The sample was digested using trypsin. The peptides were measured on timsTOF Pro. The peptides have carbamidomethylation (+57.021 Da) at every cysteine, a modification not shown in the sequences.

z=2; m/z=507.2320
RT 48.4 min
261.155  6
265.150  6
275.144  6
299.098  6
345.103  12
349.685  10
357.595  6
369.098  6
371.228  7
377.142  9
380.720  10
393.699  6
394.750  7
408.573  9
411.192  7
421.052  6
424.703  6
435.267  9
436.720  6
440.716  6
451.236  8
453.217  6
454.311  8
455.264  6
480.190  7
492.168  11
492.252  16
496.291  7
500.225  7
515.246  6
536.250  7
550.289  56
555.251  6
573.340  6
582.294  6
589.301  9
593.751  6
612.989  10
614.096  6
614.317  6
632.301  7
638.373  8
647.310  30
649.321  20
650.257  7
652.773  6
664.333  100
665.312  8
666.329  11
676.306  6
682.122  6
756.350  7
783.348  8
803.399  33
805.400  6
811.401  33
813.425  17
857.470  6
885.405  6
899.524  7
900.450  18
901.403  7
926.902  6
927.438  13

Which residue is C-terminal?
R, arginine.

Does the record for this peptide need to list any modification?
Modifications to report: none.

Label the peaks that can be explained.
435.267 (y3 +FIR), 550.289 (y4 +D), 664.333 (y5 +N), 811.401 (y6 +F), 647.310 (y5-NH3)

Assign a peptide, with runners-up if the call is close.
1. SDFNDFIR	probable, 95%

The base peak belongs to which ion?
m/z 664.333 represents y5, namely the last 5 residues (NDFIR), charge 1+.

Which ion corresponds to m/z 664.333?
Peak at m/z 664.333, assigned y5: the last 5 residues (NDFIR), charge 1+.

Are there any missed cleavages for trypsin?
Zero.

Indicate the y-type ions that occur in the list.
y3, y4, y5 and y6.